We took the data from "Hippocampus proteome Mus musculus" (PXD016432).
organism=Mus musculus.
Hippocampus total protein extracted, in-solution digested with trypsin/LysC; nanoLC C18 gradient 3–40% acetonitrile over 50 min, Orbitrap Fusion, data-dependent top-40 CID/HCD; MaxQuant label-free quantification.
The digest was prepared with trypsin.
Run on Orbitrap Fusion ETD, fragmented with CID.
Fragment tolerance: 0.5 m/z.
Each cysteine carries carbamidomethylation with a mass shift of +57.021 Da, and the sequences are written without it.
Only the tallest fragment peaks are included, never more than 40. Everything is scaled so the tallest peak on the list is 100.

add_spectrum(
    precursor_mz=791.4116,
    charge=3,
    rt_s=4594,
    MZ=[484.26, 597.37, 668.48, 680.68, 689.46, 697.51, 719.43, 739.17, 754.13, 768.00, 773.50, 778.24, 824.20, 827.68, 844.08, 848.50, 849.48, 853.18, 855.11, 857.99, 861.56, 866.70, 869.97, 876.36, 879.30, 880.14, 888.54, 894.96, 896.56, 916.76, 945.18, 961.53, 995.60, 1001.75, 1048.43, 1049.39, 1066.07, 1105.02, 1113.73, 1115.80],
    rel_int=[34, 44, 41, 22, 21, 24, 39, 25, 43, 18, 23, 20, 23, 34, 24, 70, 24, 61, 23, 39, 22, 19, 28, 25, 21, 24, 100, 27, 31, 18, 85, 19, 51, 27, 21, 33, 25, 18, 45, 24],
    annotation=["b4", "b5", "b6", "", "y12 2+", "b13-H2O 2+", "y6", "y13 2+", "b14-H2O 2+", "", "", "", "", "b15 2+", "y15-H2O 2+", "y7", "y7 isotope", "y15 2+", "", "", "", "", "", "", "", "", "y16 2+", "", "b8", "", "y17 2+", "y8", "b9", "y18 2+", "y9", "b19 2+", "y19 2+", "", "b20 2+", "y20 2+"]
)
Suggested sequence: [Carbamyl]-VVELLADIVQNSSLEDSQIEK
Assignment confidence: 85%
Alternative assignments: none
Modifications: carbamylation on the N-terminus; Calculated monoisotopic mass: 2371.2119 Da; Precursor error: +0.5 ppm; Explained intensity: 72%; Cleavages seen: 14 of 20; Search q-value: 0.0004; Organism: Mus musculus; Measured neutral mass: 2371.213 Da